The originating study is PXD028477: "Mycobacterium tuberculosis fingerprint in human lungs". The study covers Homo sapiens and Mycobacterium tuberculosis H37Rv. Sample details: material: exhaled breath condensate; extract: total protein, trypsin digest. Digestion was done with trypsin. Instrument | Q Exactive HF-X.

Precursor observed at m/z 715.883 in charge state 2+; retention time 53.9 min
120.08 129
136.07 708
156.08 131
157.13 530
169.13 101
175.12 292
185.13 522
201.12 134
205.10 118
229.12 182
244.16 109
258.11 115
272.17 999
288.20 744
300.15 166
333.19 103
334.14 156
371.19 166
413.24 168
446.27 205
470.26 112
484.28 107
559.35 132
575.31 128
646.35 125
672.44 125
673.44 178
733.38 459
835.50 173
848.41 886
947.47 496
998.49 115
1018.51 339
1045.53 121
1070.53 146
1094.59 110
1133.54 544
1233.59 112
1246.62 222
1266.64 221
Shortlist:
- ALLDAVDSAATDIR, 0.90
Chemical formula: C60H103N17O23; Bond coverage: 10 of 13; From protein: UPF0603 protein Rv2345 (Rv2345, P9WFJ5); Protein's organism: Mycobacterium tuberculosis
Marked peaks:
- y8, 848.41
- y2, 288.20
- y11, 1133.54
- a2, 157.13
- b2, 185.13
- y9, 947.47
- y7, 733.38
- y10, 1018.51
- y1, 175.12
- y12, 1246.62
- LD internal, 229.12
- b4, 413.24
- LDA internal, 300.15
- LD-CO internal, 201.12
- y5, 575.31
- y6, 646.35
- b5, 484.28